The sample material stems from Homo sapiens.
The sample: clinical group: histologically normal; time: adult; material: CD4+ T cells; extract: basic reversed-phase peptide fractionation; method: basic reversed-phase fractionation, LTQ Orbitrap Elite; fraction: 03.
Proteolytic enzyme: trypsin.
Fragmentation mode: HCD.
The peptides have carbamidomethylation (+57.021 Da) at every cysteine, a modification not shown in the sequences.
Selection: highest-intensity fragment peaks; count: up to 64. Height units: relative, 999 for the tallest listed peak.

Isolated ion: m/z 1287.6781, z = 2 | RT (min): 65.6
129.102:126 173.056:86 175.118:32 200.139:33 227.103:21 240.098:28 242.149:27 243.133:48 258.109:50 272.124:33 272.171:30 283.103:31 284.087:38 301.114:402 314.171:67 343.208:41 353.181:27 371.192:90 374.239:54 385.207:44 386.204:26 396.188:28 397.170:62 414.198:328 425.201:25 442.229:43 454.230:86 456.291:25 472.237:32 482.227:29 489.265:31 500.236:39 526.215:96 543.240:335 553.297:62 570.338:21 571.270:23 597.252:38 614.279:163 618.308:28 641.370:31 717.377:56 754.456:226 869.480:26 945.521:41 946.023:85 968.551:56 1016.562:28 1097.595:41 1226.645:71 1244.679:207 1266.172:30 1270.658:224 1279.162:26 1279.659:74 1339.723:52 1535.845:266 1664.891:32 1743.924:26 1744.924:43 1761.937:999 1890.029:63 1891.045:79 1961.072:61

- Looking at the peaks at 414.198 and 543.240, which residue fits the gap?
  The match is glutamate (E): gap 129.042, residue mass 129.043.

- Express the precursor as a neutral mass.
  (m/z − 1.00728) × 2 = 2573.342 Da.

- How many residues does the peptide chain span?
  23 residues in total.

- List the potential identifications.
  [Carbamyl]-EQLEAAKPEPVIEEVDLANLAPR
Posterior probability: 99%

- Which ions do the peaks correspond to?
  173.06 is b1+ | 175.12 is y1+ | 200.14 is internal-AK | 227.10 is internal-PE | 242.15 is internal-QL | 243.13 is internal-LE | 272.12 is internal-EAA | 272.17 is y2+ | 283.10 is b2-H2O+ | 284.09 is b2-NH3+ | 301.11 is b2+ | 314.17 is internal-LEA | 343.21 is y3+ | 353.18 is internal-QLE-H2O | 371.19 is internal-QLE | 385.21 is internal-LEAA | 386.20 is a3+ | 396.19 is b3-H2O+ | 397.17 is b3-NH3+ | 414.20 is b3+ | 442.23 is internal-QLEA | 456.29 is y4+ | 526.22 is b4-NH3+ | 543.24 is b4+ | 570.34 is y5+ | 597.25 is b5-NH3+ | 614.28 is b5+ | 641.37 is y6+ | 754.46 is y7+ | 869.48 is y8+ | 945.52 is y17++ | 946.02 is y17++ isotope | 968.55 is y9+ | 1016.56 is y19++ | 1097.60 is y10+ | 1226.65 is y11+ | 1279.16 is precursor-NH3++ | 1279.66 is precursor-NH3++ isotope | 1339.72 is y12+ | 1535.85 is y14+ | 1664.89 is y15+ | 1743.92 is y16-H2O+ | 1744.92 is y16-NH3+ | 1761.94 is y16+ | 1890.03 is y17+ | 1891.05 is y17+ isotope | 1961.07 is y18+

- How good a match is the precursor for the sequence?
  Calculated m/z 1287.6741 implies an error of +3.1 ppm.